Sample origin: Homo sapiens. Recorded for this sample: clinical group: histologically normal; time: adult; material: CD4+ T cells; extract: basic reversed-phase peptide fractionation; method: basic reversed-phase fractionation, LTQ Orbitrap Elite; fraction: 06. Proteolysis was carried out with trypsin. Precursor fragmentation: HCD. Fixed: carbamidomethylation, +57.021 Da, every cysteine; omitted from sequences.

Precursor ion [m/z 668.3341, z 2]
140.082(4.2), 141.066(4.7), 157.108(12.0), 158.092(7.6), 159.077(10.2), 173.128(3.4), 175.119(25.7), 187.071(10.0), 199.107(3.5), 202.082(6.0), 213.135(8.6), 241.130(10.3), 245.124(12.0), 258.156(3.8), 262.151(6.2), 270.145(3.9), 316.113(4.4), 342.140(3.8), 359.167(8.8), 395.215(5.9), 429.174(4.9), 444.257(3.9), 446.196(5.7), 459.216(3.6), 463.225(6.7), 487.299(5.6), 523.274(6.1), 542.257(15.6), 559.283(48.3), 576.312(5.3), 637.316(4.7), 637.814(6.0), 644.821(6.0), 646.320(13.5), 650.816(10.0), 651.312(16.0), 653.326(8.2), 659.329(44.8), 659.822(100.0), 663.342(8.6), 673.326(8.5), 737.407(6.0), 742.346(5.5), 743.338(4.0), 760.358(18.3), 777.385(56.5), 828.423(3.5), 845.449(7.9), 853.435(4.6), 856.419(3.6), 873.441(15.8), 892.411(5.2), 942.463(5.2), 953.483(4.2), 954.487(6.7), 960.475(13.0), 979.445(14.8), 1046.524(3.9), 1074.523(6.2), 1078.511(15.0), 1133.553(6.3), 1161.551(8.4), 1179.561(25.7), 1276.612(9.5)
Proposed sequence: RTVSDNSLSNSR
Conf.: 99%
Mods: none
Calculated monoisotopic mass: 1334.6539 Da
Mass error: -0.2 ppm
Intensity explained: 77%
Backbone bonds with an ion: 11 of 11
Protein: Formin-binding protein 1 (FNBP1, Q96RU3)
Location: 293-304
Organism: Homo sapiens
Peak assignments: y1-H2O+ = 157.108 | y1-NH3+ = 158.092 | y1+ = 175.119 | int NS = 202.082 | b2-NH3+ = 241.130 | y2-NH3+ = 245.124 | b2+ = 258.156 | y2+ = 262.151 | y3-NH3+ = 359.167 | b4+ = 444.257 | y4-NH3+ = 446.196 | y4+ = 463.225 | b5-NH3+ = 542.257 | b5+ = 559.283 | y5+ = 576.312 | y6-NH3+ = 646.320 | precursor-H2O++ = 659.329 | precursor-NH3++ = 659.822 | y6+ = 663.342 | b6+ = 673.326 | b7-H2O+ = 742.346 | b7-NH3+ = 743.338 | b7+ = 760.358 | y7+ = 777.385 | a8+ = 845.449 | b8-NH3+ = 856.419 | b8+ = 873.441 | y8+ = 892.411 | b9-H2O+ = 942.463 | b9+ = 960.475 | y9+ = 979.445 | a10+ = 1046.524 | b10+ = 1074.523 | y10+ = 1078.511 | a11+ = 1133.553 | b11+ = 1161.551 | y11+ = 1179.561